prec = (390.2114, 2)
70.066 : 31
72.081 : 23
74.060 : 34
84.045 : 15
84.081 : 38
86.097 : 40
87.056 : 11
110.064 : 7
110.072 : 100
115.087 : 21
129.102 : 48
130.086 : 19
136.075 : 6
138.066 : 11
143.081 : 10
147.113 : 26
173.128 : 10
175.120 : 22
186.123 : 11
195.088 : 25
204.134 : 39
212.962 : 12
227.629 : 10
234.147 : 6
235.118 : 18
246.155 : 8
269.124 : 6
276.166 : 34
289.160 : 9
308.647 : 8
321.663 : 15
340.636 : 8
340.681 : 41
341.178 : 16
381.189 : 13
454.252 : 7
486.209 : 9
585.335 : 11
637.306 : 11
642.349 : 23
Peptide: HGPNGLGK [high, 98%]
PTMs: none
Formula: C33H54N12O10
Calculated monoisotopic mass: 778.4086 Da
Mass error: -0.4 ppm
Share of listed intensity explained: 51%
Backbone bonds with an ion: 3 of 7
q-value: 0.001
Protein: Thioredoxin domain-containing protein 12 (TXNDC12, Q5E936)
Species: Bos taurus
Precursor neutral mass: 778.408 Da
Termini: one end was not made by the enzyme
Order taken from the database: H1-G2, P3-L6
Explained peaks:
70.066	P immonium
84.081	K-17 immonium
86.097	L/I immonium
87.056	N immonium
110.072	H immonium
129.102	y1-18
130.086	y1-17
147.113	y1
186.123	y2-18
195.088	b2
204.134	y2
269.124	internal-GPN
308.647	b7-17(2+)
585.335	y6

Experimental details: Origin (species): Bos taurus. Conditions of this sample: strain: German Holstein; material: kidney cortex and medulla; medium: total mixed ration, 15% crude protein. Digestion of the proteins employed trypsin. Acquired on Q Exactive HF.